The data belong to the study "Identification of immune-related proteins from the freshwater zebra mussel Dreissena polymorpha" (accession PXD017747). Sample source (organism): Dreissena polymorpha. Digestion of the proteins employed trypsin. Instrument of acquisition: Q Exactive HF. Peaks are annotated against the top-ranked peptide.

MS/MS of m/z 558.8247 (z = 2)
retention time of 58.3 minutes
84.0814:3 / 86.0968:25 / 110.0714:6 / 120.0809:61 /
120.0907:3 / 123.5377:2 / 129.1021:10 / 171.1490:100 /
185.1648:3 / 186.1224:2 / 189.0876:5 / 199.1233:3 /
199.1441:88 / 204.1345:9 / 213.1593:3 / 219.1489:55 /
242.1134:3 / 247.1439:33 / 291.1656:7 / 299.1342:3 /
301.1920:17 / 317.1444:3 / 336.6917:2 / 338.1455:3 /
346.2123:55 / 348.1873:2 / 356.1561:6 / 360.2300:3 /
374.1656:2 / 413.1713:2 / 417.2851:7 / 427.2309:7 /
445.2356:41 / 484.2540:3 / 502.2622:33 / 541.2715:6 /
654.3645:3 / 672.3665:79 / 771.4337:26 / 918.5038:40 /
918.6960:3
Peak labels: 204.1345 -> y2, 291.1656 -> y3, 348.1873 -> y4, 445.2356 -> y5, 502.2622 -> y6, 672.3665 -> y8, 771.4337 -> y9, 918.5038 -> y10, 199.1441 -> b2, 346.2123 -> b3, 129.1021 -> y1-H2O, 186.1224 -> y2-H2O, 427.2309 -> y5-H2O, 484.2540 -> y6-H2O, 541.2715 -> y7-H2O, 171.1490 -> a2, 185.1648 -> internal VI-CO, 213.1593 -> internal VI, 219.1489 -> internal VF-CO, 242.1134 -> internal PGS, 247.1439 -> internal VF, 299.1342 -> internal GPGS, 360.2300 -> internal FVI, 84.0814 -> immonium K-NH3, 86.0968 -> immonium L/I, 120.0809 -> immonium F
Peptide candidates: {"VVFVIGGPGSGK": "near certain"}
Elemental formula: C52H85N13O14; Share of listed intensity explained: 91%; Cleavages seen: 8 of 11; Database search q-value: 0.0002; Taxon: Dreissena polymorpha; Measured neutral mass: 1115.635 Da